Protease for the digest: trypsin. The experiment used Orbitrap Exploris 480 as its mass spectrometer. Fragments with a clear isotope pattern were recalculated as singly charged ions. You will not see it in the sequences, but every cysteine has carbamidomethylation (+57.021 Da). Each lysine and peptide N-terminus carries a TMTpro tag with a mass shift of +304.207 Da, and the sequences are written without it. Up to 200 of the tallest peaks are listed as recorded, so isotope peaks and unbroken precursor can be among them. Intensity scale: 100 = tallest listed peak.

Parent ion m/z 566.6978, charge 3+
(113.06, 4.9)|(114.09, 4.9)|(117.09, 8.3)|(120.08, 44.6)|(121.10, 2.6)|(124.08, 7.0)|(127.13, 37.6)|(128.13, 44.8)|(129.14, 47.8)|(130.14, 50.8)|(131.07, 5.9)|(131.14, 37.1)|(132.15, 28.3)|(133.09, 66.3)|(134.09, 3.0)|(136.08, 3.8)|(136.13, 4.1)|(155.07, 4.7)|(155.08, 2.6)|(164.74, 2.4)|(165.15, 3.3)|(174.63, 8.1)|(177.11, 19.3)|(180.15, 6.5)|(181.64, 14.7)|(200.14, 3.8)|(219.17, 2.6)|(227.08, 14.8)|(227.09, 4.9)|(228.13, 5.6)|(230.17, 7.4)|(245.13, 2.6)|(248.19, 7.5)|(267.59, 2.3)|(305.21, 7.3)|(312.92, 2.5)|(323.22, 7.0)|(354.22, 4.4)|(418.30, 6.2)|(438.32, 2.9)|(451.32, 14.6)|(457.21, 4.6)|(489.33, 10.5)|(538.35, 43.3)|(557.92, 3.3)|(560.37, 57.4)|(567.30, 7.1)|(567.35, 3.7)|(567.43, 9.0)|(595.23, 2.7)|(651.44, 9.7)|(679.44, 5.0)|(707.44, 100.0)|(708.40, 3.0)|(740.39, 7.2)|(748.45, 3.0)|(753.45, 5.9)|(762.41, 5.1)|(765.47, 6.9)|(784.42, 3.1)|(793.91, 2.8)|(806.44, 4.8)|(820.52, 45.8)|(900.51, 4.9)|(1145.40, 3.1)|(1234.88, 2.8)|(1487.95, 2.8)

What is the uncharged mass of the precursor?
Taking the proton mass 1.00728 off the m/z and then multiplying by 3 gives 1697.072 Da.

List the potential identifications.
LAAFLLNLSK (prob. 99%)

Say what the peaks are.
707.44 [b4], 560.37 [b3], 130.14 [tag reporter], 129.14 [tag reporter], 820.52 [b5], 128.13 [tag reporter], 120.08 [imm(F)], 538.35 [y2], 127.13 [tag reporter], 131.14 [tag reporter], 132.15 [tag reporter], 451.32 [y1], 489.33 [b2], 651.44 [y3], 305.21 [tag ion], 765.47 [y4], 418.30 [b1], 228.13 [int. LN], 679.44 [a4], 200.14 [int. LN-CO], 748.45 [y4-NH3]

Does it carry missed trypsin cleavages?
Count: 0.

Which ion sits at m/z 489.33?
m/z 489.33: b2, the first 2 residues (LA), charge 1+.